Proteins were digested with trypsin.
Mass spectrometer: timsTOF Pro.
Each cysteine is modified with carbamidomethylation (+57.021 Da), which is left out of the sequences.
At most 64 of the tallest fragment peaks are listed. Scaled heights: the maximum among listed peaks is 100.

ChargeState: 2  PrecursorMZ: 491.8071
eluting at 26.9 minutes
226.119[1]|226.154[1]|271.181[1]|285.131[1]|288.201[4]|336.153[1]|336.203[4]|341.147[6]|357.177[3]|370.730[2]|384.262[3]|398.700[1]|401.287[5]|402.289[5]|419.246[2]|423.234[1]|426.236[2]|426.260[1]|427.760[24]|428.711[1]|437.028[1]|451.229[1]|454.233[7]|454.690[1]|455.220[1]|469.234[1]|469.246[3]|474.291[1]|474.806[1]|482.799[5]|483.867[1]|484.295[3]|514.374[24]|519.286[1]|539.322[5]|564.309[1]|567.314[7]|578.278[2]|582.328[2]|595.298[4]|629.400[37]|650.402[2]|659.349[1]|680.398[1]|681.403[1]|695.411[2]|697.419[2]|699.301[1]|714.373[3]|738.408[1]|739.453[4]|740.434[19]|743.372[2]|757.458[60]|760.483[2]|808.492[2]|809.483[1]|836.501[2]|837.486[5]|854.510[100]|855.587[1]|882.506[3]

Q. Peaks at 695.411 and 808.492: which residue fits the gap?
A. The gap amounts to 113.081; the matching residue is leucine or isoleucine (L/I) at residue mass 113.084.

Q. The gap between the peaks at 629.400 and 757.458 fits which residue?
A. Here the gap is 128.058, a match for glutamine (Q) with its residue mass of 128.059.

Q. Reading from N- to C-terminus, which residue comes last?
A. Arginine [R].

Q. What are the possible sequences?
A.
1) KPQDLLLR (almost certain, 99%)

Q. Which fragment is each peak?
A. 854.51 [y7] | 757.46 [y6] | 629.40 [y5] | 427.76 [y7²⁺] | 514.37 [y4] | 740.43 [y6-NH3] | 567.31 [internal-PQDLL] | 454.23 [internal-PQDL] | 341.15 [internal-PQD] | 837.49 [y7-NH3] | 482.80 [precursor-H2O²⁺] | 401.29 [y3] | 288.20 [y2] | 336.20 [b3-H2O] | 739.45 [y6-H2O] | 384.26 [y3-NH3] | 357.18 [internal-QDL] | 469.25 [b4] | 582.33 [b5] | 695.41 [b6] | 808.49 [b7] | 419.25 [y7-NH3²⁺] | 836.50 [y7-H2O] | 271.18 [y2-NH3] | 226.12 [b4-H2O²⁺] | 564.31 [b5-H2O] | 226.15 [b2] | 680.40 [internal-PQDLLL] | 451.23 [b4-H2O]

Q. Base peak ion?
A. Peak m/z 854.510 -> y7: the last 7 residues (PQDLLLR), charge 1+.

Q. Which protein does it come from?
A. Rieske domain-containing protein (EDS130_LOCUS13964, A0A814FH30, Adineta ricciae), residues 213 to 220; it is shared, with other genes numbering 8.

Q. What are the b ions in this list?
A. b2, b4, b5, b6 and b7.

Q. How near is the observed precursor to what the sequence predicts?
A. The m/z should be 491.8058 in theory, so the error is +2.6 ppm.